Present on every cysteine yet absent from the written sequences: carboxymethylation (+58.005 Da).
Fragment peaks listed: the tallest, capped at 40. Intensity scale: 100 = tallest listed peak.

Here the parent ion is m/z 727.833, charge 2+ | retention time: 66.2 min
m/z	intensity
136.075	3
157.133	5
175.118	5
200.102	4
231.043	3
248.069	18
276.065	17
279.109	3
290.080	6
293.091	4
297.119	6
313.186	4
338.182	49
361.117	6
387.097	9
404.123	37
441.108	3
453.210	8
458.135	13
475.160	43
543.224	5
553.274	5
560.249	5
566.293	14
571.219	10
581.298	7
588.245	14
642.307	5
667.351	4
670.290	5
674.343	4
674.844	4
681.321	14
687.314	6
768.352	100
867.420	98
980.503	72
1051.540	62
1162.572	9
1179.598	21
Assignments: 136.075 -> immonium Y; 175.118 -> y1; 200.102 -> QA internal; 248.069 -> a2; 276.065 -> b2; 290.080 -> CQ internal; 313.186 -> QAL internal; 338.182 -> y2; 361.117 -> CQA internal; 387.097 -> b3-17; 404.123 -> b3; 453.210 -> y3; 458.135 -> b4-17; 475.160 -> b4; 560.249 -> a5; 566.293 -> y4; 571.219 -> b5-17; 581.298 -> y10-18^2; 588.245 -> b5; 670.290 -> b6-17; 681.321 -> y5; 687.314 -> b6; 768.352 -> y6; 867.420 -> y7; 980.503 -> y8; 1051.540 -> y9; 1162.572 -> y10-17; 1179.598 -> y10
Ranked matches:
- NCQALVSDIDYR | 99%
PTMs: only the fixed ones | Molecular formula: C60H95N17O23S | Theoretical neutral mass: 1453.6507 Da | Cleavages seen: 10 of 11 | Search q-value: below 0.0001 | Order not fixed by the main ion series: N1-C2

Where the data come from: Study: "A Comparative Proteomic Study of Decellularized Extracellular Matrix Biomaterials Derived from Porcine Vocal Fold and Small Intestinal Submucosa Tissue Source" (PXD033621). The sample was taken from Sus scrofa. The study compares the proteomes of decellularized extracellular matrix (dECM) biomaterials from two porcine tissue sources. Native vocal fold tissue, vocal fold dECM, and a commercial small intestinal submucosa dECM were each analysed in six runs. Recorded for this sample: material: vocal fold; treatment: decellularized. The proteins underwent trypsin digestion. Instrument: Orbitrap Fusion.